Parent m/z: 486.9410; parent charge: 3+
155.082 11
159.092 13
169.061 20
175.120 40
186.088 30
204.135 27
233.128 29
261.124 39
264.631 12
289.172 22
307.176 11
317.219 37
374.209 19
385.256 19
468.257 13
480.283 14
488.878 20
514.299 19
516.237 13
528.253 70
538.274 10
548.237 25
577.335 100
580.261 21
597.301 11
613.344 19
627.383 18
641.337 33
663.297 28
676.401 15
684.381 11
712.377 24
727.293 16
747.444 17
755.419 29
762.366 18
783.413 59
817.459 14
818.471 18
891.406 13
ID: QRDQLAAVPYLGK
Confidence: 99%
Molecular formula: C65H107N19O19; Calculated monoisotopic mass: 1457.7991 Da; Mass error: +1.4 ppm; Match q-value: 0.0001; Order taken from the database: Q1-Q4, G12-K13
Annotation: 204.135 [y2] | 233.128 [int PY-CO] | 261.124 [int PY] | 264.631 [b4 2+] | 289.172 [y5 2+] | 317.219 [y3] | 374.209 [int PYL] | 480.283 [y4] | 528.253 [b4] | 577.335 [y5] | 613.344 [a5] | 641.337 [b5] | 676.401 [y6] | 684.381 [a6] | 712.377 [b6] | 747.444 [y7] | 755.419 [a7] | 783.413 [b7]

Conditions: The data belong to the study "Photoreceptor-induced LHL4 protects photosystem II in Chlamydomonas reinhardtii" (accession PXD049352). Species: Chlamydomonas reinhardtii. The sample was digested using trypsin. These spectra were measured on Orbitrap Exploris 480.